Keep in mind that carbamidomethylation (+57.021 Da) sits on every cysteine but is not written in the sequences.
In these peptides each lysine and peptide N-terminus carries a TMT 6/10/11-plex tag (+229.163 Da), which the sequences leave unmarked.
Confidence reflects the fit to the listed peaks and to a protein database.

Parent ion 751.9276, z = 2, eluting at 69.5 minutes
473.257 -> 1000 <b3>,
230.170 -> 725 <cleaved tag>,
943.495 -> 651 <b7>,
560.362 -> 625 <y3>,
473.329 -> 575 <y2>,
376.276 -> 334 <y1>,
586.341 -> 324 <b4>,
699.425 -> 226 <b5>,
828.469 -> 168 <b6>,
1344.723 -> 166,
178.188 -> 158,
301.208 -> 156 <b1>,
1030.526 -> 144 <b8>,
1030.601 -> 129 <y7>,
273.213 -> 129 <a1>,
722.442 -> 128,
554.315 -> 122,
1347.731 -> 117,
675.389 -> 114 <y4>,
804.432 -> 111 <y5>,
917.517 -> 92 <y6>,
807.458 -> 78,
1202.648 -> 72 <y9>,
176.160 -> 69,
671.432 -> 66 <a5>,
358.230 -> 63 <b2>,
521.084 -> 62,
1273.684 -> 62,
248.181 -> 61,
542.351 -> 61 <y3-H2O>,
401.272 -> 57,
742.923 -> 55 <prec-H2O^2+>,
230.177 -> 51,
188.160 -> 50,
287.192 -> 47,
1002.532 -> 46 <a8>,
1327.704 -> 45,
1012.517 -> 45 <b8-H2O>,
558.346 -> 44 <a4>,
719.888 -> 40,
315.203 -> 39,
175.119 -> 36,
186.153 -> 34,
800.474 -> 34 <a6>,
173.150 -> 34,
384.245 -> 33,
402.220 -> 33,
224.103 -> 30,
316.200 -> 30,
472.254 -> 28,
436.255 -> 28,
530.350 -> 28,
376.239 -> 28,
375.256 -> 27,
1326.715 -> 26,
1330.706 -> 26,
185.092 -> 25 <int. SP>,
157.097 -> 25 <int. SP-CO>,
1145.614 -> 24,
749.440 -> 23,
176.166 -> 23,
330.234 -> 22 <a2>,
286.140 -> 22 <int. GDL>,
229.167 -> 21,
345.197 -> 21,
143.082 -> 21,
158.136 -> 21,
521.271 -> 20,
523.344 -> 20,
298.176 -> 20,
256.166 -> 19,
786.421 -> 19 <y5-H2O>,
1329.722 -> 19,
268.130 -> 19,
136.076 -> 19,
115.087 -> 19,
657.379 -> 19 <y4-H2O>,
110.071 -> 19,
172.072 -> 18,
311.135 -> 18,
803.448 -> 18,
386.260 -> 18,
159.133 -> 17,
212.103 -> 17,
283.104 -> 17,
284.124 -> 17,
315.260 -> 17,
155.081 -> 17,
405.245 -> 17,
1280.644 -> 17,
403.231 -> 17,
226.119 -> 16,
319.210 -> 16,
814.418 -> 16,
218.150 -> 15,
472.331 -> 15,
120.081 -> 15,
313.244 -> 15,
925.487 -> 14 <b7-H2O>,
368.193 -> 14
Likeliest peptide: AGDLLEDSPK
ID confidence: 99%
Runners-up: -
Modified residues: only the fixed ones
Formula: C60[13C]8H113N13[15N]2O22
Theoretical neutral mass: 1501.8394 Da
Precursor error: +0.9 ppm
Share of listed intensity explained: 71%
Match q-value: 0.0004
Protein: Hepatoma-derived growth factor (HDGF, P51858)
Organism: Homo sapiens
Stretches of unproven order: none

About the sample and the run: Sample: Homo sapiens. Digestion: trypsin. Instrument: Q Exactive (fragmentation by HCD).